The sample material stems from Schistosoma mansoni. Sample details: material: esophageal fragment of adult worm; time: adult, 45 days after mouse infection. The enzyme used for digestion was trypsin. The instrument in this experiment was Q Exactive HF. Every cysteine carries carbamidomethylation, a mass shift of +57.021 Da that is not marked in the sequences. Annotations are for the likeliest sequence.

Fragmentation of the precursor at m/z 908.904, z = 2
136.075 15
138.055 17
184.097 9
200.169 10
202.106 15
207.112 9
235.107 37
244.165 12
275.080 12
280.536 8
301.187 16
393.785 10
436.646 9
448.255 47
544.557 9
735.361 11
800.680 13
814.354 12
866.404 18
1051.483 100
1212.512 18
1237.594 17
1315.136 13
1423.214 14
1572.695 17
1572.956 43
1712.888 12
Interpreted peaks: imm(Y) (136.075), a2 (207.112), b2 (235.107), y2 (244.165), int(CN) (275.080), y3 (301.187), y4 (448.255), y7 (735.361), y8 (866.404), y10 (1051.483), y12 (1237.594)
Proposed sequence: YAACNSVGQMATDFGPK (confidence 0.99)
Matched intensity: 56%
From protein: Putative importin-beta 3 (A0A3Q0KE26)
Residues: 415-431
Organism: Schistosoma mansoni
Neutral mass: 1815.793 Da
Stretches of unproven order: Y1-A2, A3-N5, S6-V7, G8-Q9, A11-D13, P16-K17